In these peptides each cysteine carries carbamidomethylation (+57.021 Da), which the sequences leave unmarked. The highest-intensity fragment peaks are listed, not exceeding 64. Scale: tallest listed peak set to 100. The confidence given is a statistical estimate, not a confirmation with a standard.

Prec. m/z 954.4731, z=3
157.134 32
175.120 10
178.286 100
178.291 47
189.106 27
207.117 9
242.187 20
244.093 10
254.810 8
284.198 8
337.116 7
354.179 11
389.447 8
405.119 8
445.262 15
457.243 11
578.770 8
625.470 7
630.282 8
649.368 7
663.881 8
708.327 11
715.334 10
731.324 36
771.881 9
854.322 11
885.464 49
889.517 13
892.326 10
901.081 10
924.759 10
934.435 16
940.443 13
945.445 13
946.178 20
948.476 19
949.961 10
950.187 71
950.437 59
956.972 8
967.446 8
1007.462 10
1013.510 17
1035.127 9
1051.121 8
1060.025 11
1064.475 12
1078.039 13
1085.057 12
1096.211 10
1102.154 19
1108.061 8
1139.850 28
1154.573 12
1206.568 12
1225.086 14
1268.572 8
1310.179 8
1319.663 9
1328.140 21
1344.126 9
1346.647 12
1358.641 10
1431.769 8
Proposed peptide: AVIESENSAERDQLLE(me)NLQEGM(ox)EVK, very low, 35%
Neutral mass: 2860.397 Da
Identified fragments:
y6	708.327
y10	1206.568
y11	1319.663
y18++	1060.025
y21++	1225.086
b3	284.198
b13++	715.334
b14++	771.881
b17++	956.972
b18++	1013.510
parent-H2O+++	948.476

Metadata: organism=Escherichia coli. Cleaved with trypsin. Which instrument and fragmentation? Orbitrap Fusion Lumos and HCD.